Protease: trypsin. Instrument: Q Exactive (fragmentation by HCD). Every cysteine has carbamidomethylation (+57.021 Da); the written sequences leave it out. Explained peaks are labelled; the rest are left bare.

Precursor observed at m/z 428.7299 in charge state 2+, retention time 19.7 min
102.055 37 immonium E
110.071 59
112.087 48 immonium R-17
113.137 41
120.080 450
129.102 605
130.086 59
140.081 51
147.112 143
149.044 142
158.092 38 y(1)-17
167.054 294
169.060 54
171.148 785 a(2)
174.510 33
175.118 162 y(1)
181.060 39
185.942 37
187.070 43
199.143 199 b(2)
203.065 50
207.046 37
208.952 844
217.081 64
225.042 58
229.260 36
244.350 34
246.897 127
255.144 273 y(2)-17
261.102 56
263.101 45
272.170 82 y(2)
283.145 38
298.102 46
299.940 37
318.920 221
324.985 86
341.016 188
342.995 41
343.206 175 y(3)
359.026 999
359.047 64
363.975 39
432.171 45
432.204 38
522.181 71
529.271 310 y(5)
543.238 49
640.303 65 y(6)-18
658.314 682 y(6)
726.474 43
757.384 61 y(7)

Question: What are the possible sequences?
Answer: VVEGEAPR, probability 0.99

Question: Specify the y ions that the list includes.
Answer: y1, y2, y3, y5, y6 and y7.

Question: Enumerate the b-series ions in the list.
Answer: b2.

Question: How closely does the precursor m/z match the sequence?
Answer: Taking 428.7298 as the calculated m/z, the error equals +0.3 ppm.

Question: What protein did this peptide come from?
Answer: Immunoglobulin I-set domain containing protein (Bm2092, A0A4E9FFJ6), residues 5229 to 5236; the same sequence is also encoded elsewhere (other genes: 1).